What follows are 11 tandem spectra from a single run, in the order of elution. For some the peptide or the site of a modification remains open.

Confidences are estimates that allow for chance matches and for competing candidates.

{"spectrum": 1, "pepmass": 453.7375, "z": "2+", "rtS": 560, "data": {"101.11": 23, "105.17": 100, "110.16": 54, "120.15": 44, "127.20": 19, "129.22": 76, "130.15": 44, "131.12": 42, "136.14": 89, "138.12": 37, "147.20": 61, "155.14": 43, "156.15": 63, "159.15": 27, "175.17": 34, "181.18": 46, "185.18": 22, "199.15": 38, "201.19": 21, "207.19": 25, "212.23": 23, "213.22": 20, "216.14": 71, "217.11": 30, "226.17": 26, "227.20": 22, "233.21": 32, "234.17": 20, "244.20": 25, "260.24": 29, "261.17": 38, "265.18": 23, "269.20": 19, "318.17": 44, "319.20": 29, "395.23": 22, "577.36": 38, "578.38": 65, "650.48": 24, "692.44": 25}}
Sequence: SQNPGYLK (prob. 98%)
What each peak is: 147.20 y(1) +K, 260.24 y(2) +L, 577.36 y(5) +PGY, 216.14 b(2) +SQ, 129.22 y(1)-18, 199.15 b(2)-17, 136.14 imm(Y)

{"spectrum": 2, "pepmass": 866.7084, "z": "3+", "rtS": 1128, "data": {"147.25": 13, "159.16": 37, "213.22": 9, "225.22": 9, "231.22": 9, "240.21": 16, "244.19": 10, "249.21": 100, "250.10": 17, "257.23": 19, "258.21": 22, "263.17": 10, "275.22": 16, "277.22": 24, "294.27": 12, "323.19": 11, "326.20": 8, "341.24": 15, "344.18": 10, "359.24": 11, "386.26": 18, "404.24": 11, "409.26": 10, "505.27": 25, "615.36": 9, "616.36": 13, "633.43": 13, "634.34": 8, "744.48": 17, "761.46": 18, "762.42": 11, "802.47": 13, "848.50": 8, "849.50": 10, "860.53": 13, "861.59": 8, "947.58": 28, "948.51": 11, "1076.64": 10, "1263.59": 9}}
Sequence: YIM[+15.9949]DN[+0.9840]SHQQSDWESVQQTEQK (prob. 60%) or YIM[+15.9949]DNSHQQ[+0.9840]SDWESVQQTEQK (prob. 15%) or YIM[+15.9949]DNSHQ[+0.9840]QSDWESVQQTEQK (prob. 10%) or YIM[+15.9949]DNSHQQSDWESVQQTEQK isolated at M+1 (prob. 10%)
What each peak is under the best match: 147.25 y(1) +K, 275.22 y(2) +Q, 404.24 y(3) +E, 505.27 y(4) +T, 633.43 y(5) +Q, 761.46 y(6) +Q, 860.53 y(7) +V, 947.58 y(8) +S, 1076.64 y(9) +E, 277.22 b(2) +YI, 257.23 y(2)-18, 258.21 y(2)-17, 386.26 y(3)-18, 615.36 y(5)-18, 616.36 y(5)-17, 744.48 y(6)-17, 249.21 a(2), 159.16 imm(W), 762.42 y(6) 13C, 861.59 y(7) 13C, 948.51 y(8) 13C

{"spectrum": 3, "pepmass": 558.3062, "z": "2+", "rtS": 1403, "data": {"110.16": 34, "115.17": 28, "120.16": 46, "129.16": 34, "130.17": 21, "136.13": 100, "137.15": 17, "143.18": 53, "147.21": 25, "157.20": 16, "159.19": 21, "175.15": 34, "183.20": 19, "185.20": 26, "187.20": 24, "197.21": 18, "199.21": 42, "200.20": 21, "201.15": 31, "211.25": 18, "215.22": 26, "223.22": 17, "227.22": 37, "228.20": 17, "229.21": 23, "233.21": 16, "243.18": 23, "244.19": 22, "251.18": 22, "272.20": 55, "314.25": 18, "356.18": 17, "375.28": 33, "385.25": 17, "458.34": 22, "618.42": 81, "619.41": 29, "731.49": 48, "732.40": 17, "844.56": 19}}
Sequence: AAELLGADISR (prob. 99%)
What each peak is: 175.15 y(1) +R, 375.28 y(3) +IS, 618.42 y(6) +GAD, 731.49 y(7) +L, 844.56 y(8) +L, 143.18 b(2) +AA, 272.20 b(3) +E, 385.25 b(4) +L, 157.20 y(1)-18, 115.17 a(2), 619.41 y(6) 13C, 732.40 y(7) 13C

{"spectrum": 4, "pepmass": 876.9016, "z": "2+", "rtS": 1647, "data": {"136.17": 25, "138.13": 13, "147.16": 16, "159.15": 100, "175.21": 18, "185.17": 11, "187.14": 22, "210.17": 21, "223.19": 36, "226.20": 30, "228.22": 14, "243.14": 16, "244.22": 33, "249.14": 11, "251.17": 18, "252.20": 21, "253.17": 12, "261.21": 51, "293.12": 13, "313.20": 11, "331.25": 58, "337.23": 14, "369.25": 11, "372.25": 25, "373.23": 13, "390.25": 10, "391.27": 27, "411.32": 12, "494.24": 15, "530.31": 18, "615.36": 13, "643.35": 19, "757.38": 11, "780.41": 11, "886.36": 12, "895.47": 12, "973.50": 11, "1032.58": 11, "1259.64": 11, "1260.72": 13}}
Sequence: SGWYLNHDYNLENK (prob. 99%)
What each peak is: 147.16 y(1) +K, 261.21 y(2) +N, 390.25 y(3) +E, 780.41 y(6) +YNL, 895.47 y(7) +D, 1032.58 y(8) +H, 1259.64 y(10) +LN, 331.25 b(3) +SGW, 494.24 b(4) +Y, 973.50 b(8), 243.14 y(2)-18, 244.22 y(2)-17, 372.25 y(3)-18, 313.20 b(3)-18, 136.17 imm(Y), 159.15 imm(W)

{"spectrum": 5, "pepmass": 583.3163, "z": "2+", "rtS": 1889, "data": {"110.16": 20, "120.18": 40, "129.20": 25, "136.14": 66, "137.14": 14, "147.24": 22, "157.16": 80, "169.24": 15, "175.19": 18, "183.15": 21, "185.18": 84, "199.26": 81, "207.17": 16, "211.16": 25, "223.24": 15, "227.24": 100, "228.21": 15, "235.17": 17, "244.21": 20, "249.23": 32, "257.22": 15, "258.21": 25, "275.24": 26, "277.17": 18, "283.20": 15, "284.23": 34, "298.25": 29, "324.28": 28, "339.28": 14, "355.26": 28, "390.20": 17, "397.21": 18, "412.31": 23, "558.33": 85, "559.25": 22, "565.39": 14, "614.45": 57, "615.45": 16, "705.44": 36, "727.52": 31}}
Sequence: ALLYFPADQK (prob. 99%)
What each peak is: 147.24 y(1) +K, 275.24 y(2) +Q, 390.20 y(3) +D, 558.33 y(5) +PA, 705.44 y(6) +F, 185.18 b(2) +AL, 298.25 b(3) +L, 257.22 y(2)-18, 258.21 y(2)-17, 157.16 a(2), 120.18 imm(F), 136.14 imm(Y), 559.25 y(5) 13C

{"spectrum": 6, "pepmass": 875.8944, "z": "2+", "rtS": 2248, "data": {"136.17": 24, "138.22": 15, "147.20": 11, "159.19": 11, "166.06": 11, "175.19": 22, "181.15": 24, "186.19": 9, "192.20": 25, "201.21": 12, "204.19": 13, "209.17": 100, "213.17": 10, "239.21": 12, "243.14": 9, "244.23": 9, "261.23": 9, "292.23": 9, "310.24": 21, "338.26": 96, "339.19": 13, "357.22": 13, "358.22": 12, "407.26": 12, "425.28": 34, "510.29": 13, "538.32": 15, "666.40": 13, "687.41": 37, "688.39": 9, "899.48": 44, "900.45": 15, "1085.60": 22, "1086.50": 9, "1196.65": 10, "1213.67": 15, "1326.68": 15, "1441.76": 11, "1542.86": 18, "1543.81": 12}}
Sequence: AHTDIQWPDFSDYR (prob. 99%)
What each peak is: 175.19 y(1) +R, 338.26 y(2) +Y, 687.41 y(5) +FSD, 899.48 y(7) +PD, 1085.60 y(8) +W, 1213.67 y(9) +Q, 1326.68 y(10) +I, 1441.76 y(11) +D, 1542.86 y(12) +T, 209.17 b(2) +AH, 310.24 b(3) +T, 425.28 b(4) +D, 538.32 b(5) +I, 666.40 b(6) +Q, 1196.65 y(9)-17, 192.20 b(2)-17, 292.23 b(3)-18, 407.26 b(4)-18, 181.15 a(2), 510.29 a(5), 136.17 imm(Y), 159.19 imm(W), 688.39 y(5) 13C, 900.45 y(7) 13C, 1086.50 y(8) 13C, 1543.81 y(12) 13C

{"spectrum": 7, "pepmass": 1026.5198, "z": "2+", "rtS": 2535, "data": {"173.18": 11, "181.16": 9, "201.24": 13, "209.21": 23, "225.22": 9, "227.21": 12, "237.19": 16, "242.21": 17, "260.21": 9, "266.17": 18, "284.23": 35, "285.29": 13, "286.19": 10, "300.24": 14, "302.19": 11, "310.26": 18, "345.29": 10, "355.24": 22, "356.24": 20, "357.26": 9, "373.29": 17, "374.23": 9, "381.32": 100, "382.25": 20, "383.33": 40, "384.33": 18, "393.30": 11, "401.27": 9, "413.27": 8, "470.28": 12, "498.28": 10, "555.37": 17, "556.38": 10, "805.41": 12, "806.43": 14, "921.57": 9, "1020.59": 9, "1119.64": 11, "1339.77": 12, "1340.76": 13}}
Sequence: ISTAIDLGYVVDSYGN[+0.9840]HVK (prob. 30%)
What each peak is: 383.33 y(3) +HVK, 498.28 y(4) +N[+0.9840], 555.37 y(5) +G, 805.41 y(7) +SY, 201.24 b(2) +IS, 302.19 b(3) +T, 373.29 b(4) +A, 284.23 b(3)-18, 355.24 b(4)-18, 173.18 a(2), 345.29 a(4)

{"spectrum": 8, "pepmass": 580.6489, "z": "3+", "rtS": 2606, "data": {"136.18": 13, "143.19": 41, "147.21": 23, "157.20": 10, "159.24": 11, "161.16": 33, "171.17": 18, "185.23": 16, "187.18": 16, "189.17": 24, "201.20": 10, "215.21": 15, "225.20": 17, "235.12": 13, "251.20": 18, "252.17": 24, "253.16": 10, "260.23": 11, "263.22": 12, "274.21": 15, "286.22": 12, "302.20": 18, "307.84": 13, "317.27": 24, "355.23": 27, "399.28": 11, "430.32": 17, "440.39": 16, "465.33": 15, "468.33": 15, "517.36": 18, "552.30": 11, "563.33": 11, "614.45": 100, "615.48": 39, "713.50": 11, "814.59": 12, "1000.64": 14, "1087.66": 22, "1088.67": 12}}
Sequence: STDVIHSWTVPSLGIK (prob. 99%)
What each peak is: 147.21 y(1) +K, 260.23 y(2) +I, 317.27 y(3) +G, 430.32 y(4) +L, 517.36 y(5) +S, 614.45 y(6) +P, 307.84 y(6)^2, 713.50 y(7) +V, 814.59 y(8) +T, 1000.64 y(9) +W, 1087.66 y(10) +S, 189.17 b(2) +ST, 171.17 b(2)-18, 286.22 b(3)-18, 161.16 a(2), 159.24 imm(W), 615.48 y(6) 13C, 1088.67 y(10) 13C

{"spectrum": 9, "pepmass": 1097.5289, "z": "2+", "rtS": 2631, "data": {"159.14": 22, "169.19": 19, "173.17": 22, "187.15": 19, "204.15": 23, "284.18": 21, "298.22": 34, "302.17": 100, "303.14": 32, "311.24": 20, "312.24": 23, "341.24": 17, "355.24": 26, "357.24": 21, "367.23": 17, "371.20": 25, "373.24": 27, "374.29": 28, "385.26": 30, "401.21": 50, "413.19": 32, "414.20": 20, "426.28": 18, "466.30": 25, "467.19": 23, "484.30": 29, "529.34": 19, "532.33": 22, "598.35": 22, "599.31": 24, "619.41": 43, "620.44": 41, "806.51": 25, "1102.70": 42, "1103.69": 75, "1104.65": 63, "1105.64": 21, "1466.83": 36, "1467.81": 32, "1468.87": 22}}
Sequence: N[+0.9840]GEVQSIFTDPAESVSSANLK (prob. 90%)
What each peak is: 374.29 y(3) +NLK, 532.33 y(5) +SA, 619.41 y(6) +S, 1102.70 y(11), 173.17 b(2) +N[+0.9840]G, 302.17 b(3) +E, 401.21 b(4) +V, 529.34 b(5) +Q, 357.24 y(3)-17, 284.18 b(3)-18, 598.35 b(6)-18, 599.31 b(6)-17, 373.24 a(4)

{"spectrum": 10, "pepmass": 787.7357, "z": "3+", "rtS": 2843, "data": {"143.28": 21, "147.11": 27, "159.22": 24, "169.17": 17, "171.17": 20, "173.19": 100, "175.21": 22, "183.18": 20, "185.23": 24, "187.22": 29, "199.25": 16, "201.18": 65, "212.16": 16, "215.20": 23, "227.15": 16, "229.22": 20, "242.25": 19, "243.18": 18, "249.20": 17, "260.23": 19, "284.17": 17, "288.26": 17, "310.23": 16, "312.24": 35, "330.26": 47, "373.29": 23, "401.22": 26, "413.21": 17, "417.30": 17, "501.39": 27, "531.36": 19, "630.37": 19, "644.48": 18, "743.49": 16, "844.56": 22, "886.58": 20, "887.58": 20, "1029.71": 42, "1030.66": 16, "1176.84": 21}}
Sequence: AVFTPVDITSTEDVNGAINEIR (prob. 90%)
What each peak is: 175.21 y(1) +R, 288.26 y(2) +I, 417.30 y(3) +E, 531.36 y(4) +N, 644.48 y(5) +I, 886.58 y(8) +NGA, 171.17 b(2) +AV, 401.22 b(4)-18, 143.28 a(2)

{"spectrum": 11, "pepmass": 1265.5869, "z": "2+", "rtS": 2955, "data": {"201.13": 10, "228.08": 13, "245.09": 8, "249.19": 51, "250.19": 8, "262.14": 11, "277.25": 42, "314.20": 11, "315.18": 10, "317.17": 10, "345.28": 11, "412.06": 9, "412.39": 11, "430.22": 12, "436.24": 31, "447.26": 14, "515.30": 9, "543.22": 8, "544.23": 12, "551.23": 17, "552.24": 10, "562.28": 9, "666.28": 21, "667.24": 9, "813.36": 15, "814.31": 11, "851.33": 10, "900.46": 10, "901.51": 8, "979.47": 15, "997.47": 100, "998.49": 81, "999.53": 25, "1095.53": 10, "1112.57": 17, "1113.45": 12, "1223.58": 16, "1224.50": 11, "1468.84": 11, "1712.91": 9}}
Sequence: LYLSGNGLMLN[+0.9840]IQDPSFDDSSDK (prob. 50%) or LYLSGN[+0.9840]GLMLNIQDPSFDDSSDK (prob. 40%) or LYLSGNGLMLNIQ[+0.9840]DPSFDDSSDK (prob. 10%)
The fragments leave the site open.
What each peak is under the best match: 262.14 y(2) +DK, 436.24 y(4) +SS, 551.23 y(5) +D, 666.28 y(6) +D, 813.36 y(7) +F, 900.46 y(8) +S, 997.47 y(9) +P, 1112.57 y(10) +D, 1468.84 y(13) +N[+0.9840]IQ, 1712.91 y(15) +ML, 277.25 b(2) +LY, 245.09 y(2)-17, 979.47 y(9)-18, 1095.53 y(10)-17, 1223.58 y(11)-17, 249.19 a(2), 667.24 y(6) 13C, 998.49 y(9) 13C, 1113.45 y(10) 13C, 1224.50 y(11)-17 13C

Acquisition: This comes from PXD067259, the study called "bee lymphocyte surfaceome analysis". Sampled organism(s): Apis mellifera. Experimental condition: material: hemocytes; extract: cell-surface tryptic shaving peptides. Protein cleavage by trypsin. Mass spectrometer Orbitrap Exploris 240, fragmentation HCD. Expect fragment mass errors of up to 0.5 m/z.